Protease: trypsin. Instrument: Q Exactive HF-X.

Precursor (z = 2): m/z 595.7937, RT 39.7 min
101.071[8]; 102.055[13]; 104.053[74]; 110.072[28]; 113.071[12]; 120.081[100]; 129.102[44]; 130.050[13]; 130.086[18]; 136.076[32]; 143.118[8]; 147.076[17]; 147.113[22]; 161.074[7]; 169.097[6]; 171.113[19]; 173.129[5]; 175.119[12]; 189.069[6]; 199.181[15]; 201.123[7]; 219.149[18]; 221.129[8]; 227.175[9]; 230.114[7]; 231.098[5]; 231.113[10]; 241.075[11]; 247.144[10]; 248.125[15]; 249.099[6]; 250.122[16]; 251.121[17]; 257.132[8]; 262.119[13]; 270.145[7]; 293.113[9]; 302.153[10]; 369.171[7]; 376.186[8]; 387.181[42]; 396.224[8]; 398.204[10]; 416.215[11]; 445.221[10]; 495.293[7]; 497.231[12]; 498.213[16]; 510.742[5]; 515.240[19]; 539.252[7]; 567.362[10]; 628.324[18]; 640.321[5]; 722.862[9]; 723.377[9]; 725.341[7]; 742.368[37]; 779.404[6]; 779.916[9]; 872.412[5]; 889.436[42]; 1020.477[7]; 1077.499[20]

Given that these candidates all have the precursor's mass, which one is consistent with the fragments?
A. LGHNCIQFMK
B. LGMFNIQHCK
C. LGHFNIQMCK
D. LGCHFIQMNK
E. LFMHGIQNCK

The answer is B, LGMFNIQHCK. Count of matched b and y ions: 6 for A, 14 for B, 7 for C, 6 for D and 4 for E.

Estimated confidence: firm
Annotation: y1 at 147.113 | y2 at 250.122 | y3 at 387.181 | y4 at 515.240 | y5 at 628.324 | y6 at 742.368 | y7 at 889.436 | y7^2 at 445.221 | y8 at 1020.477 | y8^2 at 510.742 | y9 at 1077.499 | y9^2 at 539.252 | b2 at 171.113 | b3 at 302.153 | y1-H2O at 129.102 | y1-NH3 at 130.086 | y3-H2O at 369.171 | y4-H2O at 497.231 | y4-NH3 at 498.213 | y6-NH3 at 725.341 | y7-NH3 at 872.412 | a2 at 143.118 | internal GM-CO at 161.074 | internal GM at 189.069 | internal HC at 241.075 | internal FN at 262.119 | Q immonium at 101.071 | M immonium at 104.053 | H immonium at 110.072 | F immonium at 120.081